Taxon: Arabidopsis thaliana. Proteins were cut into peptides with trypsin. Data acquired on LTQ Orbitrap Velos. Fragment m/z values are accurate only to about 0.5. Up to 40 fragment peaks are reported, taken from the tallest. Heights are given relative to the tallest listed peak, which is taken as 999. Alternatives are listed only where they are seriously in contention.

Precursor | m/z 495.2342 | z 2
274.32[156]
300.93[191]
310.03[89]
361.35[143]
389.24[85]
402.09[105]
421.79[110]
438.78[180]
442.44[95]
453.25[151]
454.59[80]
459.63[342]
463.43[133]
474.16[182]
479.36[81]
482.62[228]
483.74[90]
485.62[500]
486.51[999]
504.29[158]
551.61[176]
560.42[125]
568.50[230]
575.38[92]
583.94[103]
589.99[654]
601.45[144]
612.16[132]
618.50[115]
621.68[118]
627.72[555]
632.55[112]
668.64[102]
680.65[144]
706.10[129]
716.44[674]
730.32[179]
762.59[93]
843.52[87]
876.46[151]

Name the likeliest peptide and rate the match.
LC(+57.02)DDPEIK (high)

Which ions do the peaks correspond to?
ion	m/z
y6	716.44
y7 2+	438.78
b6	730.32
b4	504.29
b2	274.32
y7	876.46
y5	601.45
a3	361.35
b7	843.52
b3	389.24